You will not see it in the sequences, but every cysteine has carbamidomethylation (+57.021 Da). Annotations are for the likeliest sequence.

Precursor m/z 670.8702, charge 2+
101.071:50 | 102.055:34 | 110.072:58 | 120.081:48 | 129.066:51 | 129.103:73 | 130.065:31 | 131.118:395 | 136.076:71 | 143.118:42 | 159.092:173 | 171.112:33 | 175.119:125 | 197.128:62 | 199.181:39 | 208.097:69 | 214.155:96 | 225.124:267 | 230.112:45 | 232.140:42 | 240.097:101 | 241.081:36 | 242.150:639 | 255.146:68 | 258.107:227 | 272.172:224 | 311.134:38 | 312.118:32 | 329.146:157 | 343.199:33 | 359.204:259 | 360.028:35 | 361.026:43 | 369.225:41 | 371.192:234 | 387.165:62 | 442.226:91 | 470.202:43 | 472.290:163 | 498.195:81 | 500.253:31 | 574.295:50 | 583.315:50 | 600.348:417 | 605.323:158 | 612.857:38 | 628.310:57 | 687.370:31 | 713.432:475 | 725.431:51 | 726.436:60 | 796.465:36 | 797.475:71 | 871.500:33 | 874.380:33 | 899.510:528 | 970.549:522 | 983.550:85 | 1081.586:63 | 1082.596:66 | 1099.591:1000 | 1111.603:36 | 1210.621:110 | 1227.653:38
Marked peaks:
immonium Q	101.071
immonium E	102.055
immonium W	159.092
y1	175.119
a2	214.155
b2-NH3	225.124
internal QE-CO	230.112
internal QE-H2O	240.097
b2	242.150
y2-NH3	255.146
internal QE	258.107
y2	272.172
internal QEA-H2O	311.134
internal QEA	329.146
a3	343.199
y3	359.204
b3	371.192
internal EAW	387.165
b4	442.226
y4	472.290
internal EAWI	500.253
y5-NH3	583.315
y5	600.348
y10-H2O(2+)	605.323
b5	628.310
y6	713.432
y7	899.510
y8	970.549
y9-H2O	1081.586
y9-H2O+i	1082.596
y9	1099.591
y10-NH3	1210.621
y10	1227.653
Possible sequences:
1. IQEAWIQLSPR, probability 0.99
PTMs: none; Calculated mass: 1339.7248 Da; Cleavages seen: 10 of 10; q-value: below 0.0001; Protein match: ChrR-like cupin domain-containing protein (FRAAL3379, Q0RKD5); Residues: 31-41; Taxon: Frankia alni; Measured neutral mass: 1339.726 Da; Residues whose order the peaks leave open: none

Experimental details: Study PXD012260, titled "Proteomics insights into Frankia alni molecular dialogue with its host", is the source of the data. Sample origin: Frankia alni ACN14a. For digestion, trypsin was used. Data were collected on Q Exactive.